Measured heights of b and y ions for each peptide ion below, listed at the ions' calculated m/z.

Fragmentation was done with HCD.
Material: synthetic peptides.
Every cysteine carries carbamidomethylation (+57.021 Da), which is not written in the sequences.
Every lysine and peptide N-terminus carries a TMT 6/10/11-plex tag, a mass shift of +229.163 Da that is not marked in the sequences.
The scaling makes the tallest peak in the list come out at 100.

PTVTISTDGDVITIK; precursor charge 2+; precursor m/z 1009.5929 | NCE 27
376.276:100 (y1), 428.271:19 (b2), 489.360:24 (y2), 527.339:50 (b3), 590.407:44 (y3), 628.387:30 (b4), 703.492:16 (y4), 741.471:43 (b5), 802.560:38 (y5), 828.503:21 (b6)
974.608:70 (y7), 1044.578:49 (b8), 1190.683:10 (y9), 1216.626:23 (b10), 1277.715:22 (y10), 1390.799:11 (y11), 1428.778:17 (b12), 1491.847:12 (y12)

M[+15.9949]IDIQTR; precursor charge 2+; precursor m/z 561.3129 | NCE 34
175.119:25 (y1), 517.309:100 (y4), 605.317:25 (b3), 745.420:12 (y6)

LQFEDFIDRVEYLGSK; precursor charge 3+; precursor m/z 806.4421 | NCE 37
343.254:45 (b1), 376.276:18 (y1), 463.308:12 (y2), 471.313:32 (b2), 520.329:54 (y3), 590.848:83 (y8(2+)), 618.381:12 (b3), 633.413:28 (y4), 648.361:4 (y9(2+)), 697.369:17 (b9(2+))
704.904:3 (y10(2+)), 746.904:2 (b10(2+)), 747.424:18 (b4), 778.438:100 (y11(2+)), 796.477:35 (y5), 811.425:21 (b11(2+)), 835.951:16 (y12(2+)), 862.451:79 (b5), 892.956:5 (b12(2+)), 900.472:9 (y13(2+))
925.519:19 (y6), 949.498:5 (b13(2+)), 974.007:19 (y14(2+)), 978.009:3 (b14(2+)), 1009.519:27 (b6), 1021.525:4 (b15(2+)), 1024.588:18 (y7), 1038.036:23 (y15(2+)), 1122.603:23 (b7), 1180.689:4 (y8)
1237.630:23 (b8), 1295.716:1 (y9)

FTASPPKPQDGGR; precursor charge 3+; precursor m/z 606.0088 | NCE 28
175.119:7 (y1), 289.162:87 (y3), 377.239:11 (b1), 478.286:5 (b2), 542.309:2 (y8(2+)), 549.323:7 (b3), 590.835:29 (y9(2+)), 594.363:62 (b7(2+)), 629.300:19 (y6), 634.351:8 (y10(2+))
636.355:23 (b4), 669.870:8 (y11(2+)), 706.919:4 (b9(2+)), 720.394:18 (y12(2+)), 764.432:100 (b10(2+)), 821.454:9 (b12(2+)), 830.461:42 (b6), 1083.611:2 (y8)

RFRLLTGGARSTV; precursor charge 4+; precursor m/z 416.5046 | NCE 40
118.086:58 (y1), 193.639:17 (b1(2+)), 219.134:17 (y2), 230.485:68 (b3(3+)), 268.180:23 (b4(3+)), 305.875:8 (b5(3+)), 345.224:63 (b3(2+)), 358.564:15 (b7(3+)), 377.571:31 (b8(3+)), 386.271:25 (b1)
401.250:23 (b9(3+)), 401.766:23 (b4(2+)), 453.284:23 (b10(3+)), 458.308:15 (b5(2+)), 462.267:22 (y4), 533.304:23 (y5), 537.343:23 (b7(2+)), 565.853:95 (b8(2+)), 590.326:43 (y6), 601.372:57 (b9(2+))
647.347:100 (y7), 748.395:38 (y8)

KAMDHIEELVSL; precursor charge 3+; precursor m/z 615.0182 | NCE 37
110.071:5 (imm H), 132.102:9 (y1), 219.134:18 (y2), 452.770:54 (b4(2+)), 521.299:100 (b5(2+)), 577.841:21 (b6(2+)), 587.428:2 (b1), 642.363:31 (b7(2+)), 706.884:52 (b8(2+)), 763.426:7 (b9(2+))
904.533:5 (b4), 1041.592:2 (b5)

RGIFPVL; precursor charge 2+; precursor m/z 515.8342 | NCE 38
132.102:5 (y1), 231.170:3 (y2), 328.223:8 (y3), 352.226:27 (b4(2+)), 386.271:2 (b1), 400.753:100 (b5(2+)), 443.293:2 (b2), 450.287:28 (b6(2+)), 475.292:1 (y4), 556.377:5 (b3)
703.445:21 (b4), 899.566:3 (b6)

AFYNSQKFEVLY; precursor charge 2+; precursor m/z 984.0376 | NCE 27
301.207:6 (b1), 448.276:5 (b2), 611.339:4 (b3), 649.369:7 (b7(2+)), 722.903:10 (b8(2+)), 725.382:3 (b4), 787.424:51 (b9(2+)), 812.414:2 (b5), 836.959:84 (b10(2+)), 893.501:100 (b11(2+))
940.473:2 (b6), 1027.603:3 (y6), 1155.661:2 (y7), 1242.693:3 (y8), 1356.736:4 (y9), 1519.799:4 (y10), 1666.868:5 (y11)

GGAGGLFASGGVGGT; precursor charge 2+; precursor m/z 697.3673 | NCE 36
120.066:4 (y1), 177.087:2 (y2), 234.108:1 (y3), 287.192:2 (b1), 333.177:2 (y4), 415.250:5 (b3), 472.272:5 (b4), 529.293:26 (b5), 534.252:1 (y7), 642.377:100 (b6)
789.446:52 (b7), 860.483:25 (b8), 947.515:10 (b9), 1004.536:7 (b10), 1061.558:31 (b11), 1160.626:3 (b12), 1217.648:1 (b13)

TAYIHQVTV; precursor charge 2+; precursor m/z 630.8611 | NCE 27
110.071:2 (imm H), 219.134:2 (y2), 408.234:18 (b5(2+)), 446.261:4 (y4), 472.264:100 (b6(2+)), 521.798:84 (b7(2+)), 565.318:4 (b3), 572.322:30 (b8(2+)), 583.320:4 (y5), 678.402:11 (b4)
815.461:11 (b5), 943.520:1 (b6)